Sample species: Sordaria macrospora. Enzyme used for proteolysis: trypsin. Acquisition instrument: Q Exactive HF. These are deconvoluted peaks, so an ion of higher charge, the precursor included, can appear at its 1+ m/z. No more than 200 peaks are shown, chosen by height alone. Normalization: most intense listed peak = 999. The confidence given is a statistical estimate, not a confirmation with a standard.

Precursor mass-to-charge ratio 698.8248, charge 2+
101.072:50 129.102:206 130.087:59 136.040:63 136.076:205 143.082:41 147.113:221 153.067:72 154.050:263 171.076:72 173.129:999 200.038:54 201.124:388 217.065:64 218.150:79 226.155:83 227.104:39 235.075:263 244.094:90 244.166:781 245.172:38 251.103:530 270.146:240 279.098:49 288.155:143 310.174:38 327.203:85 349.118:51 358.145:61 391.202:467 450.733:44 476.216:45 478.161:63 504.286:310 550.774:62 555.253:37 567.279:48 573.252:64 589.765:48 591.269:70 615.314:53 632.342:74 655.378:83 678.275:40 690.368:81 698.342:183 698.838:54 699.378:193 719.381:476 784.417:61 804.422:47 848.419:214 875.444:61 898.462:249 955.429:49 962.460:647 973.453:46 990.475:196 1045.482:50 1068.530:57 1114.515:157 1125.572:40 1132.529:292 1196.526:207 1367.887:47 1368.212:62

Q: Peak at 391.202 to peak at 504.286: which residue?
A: The spacing of 113.084 matches leucine or isoleucine (L/I), whose residue mass is 113.084.

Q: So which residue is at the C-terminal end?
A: The residue is lysine (K).

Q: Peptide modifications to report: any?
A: Yes, it has oxidation on M4 and oxidation on M10.

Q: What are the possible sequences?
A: SLSM(+15.99)NESQIM(+15.99)PK [99%]

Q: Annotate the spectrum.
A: immonium Q at 101.072; y1-H2O at 129.102; y1-NH3 at 130.087; y1 at 147.113; a2 at 173.129; b2 at 201.124; internal-SM(+15.99)-H2O at 217.065; y2-H2O at 226.155; internal-SM(+15.99) at 235.075; internal-NE at 244.094; y2 at 244.166; y2 M+1 at 245.172; b3-H2O at 270.146; b3 at 288.155; y3-CH4SO at 327.203; internal-SM(+15.99)N at 349.118; y3 at 391.202; internal-SQIM(+15.99) at 476.216; internal-SM(+15.99)NE at 478.161; y4 at 504.286; y9^2 at 555.253; y10-H2O^2 at 589.765; y5-NH3 at 615.314; y5 at 632.342; y6-CH4SO at 655.378; b6 at 678.275; y6 at 719.381; y7-CH4SO at 784.417; y7 at 848.419; y8-CH4SO at 898.462; y8 at 962.460; y10-CH4SO at 1132.529; y10 at 1196.526